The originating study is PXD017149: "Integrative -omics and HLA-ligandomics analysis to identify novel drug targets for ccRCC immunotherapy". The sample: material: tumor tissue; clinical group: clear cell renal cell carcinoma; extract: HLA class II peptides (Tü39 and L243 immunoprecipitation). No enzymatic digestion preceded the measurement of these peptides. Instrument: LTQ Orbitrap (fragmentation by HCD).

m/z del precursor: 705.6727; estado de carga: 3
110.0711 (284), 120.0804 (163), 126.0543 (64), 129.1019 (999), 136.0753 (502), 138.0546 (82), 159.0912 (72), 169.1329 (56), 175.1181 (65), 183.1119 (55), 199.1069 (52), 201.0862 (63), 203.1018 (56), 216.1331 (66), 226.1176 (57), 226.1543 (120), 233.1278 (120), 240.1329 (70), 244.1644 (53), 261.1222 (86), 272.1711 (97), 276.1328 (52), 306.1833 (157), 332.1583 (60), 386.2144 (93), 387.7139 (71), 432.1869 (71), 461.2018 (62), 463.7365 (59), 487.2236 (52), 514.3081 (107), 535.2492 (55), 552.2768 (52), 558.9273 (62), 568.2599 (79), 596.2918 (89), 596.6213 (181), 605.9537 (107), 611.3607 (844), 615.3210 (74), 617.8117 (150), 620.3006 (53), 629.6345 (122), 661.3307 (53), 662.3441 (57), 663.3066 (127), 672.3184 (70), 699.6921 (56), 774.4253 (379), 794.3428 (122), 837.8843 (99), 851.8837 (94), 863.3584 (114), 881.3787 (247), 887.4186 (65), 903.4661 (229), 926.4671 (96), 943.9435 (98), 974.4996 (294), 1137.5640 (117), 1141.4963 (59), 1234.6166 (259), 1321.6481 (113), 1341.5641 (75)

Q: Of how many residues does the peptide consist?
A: Length: 18 residues.

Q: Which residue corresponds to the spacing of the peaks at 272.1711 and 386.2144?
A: Delta = 114.0433; match: asparagine (N) (residue mass 114.0429).

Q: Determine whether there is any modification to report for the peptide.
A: Nope.

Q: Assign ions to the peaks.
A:
| m/z | ion |
|---|---|
| 175.1181 | y1 +R |
| 272.1711 | y2 +P |
| 386.2144 | y3 +N |
| 514.3081 | y4 +K |
| 611.3607 | y5 +P |
| 306.1833 | y5 2+ |
| 774.4253 | y6 +Y |
| 387.7139 | y6 2+ |
| 903.4661 | y7 +E |
| 974.4996 | y8 +A |
| 1137.5640 | y9 +Y |
| 1234.6166 | y10 +P |
| 617.8117 | y10 2+ |
| 1321.6481 | y11 +S |
| 661.3307 | y11 2+ |
| 216.1331 | b2 +KS |
| 535.2492 | b5 +GDF |
| 663.3066 | b6 +Q |
| 332.1583 | b6 2+ |
| 794.3428 | b7 +M |
| 881.3787 | b8 +S |
| 1141.4963 | b10 +PY |
| 1341.5641 | b12 +AE |
| 199.1069 | b2-NH3 |
| 432.1869 | b8-H2O 2+ |
| 201.0862 | int. AE |
| 226.1543 | int. PK |
| 233.1278 | int. PY-CO |
| 261.1222 | int. PY |
| 276.1328 | int. FQ |
| 461.2018 | int. PYAE |
| 120.0804 | F immonium |
| 136.0753 | Y immonium |

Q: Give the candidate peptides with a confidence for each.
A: KSGDFQMSPYAEYPKNPR (confidence 0.99)

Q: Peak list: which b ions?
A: b2, b5, b6, b7, b8, b10 and b12.

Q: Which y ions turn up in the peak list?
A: y1, y2, y3, y4, y5, y6, y7, y8, y9, y10 and y11.

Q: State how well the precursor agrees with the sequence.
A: Since the calculated m/z is 705.6703, the error works out to +3.4 ppm.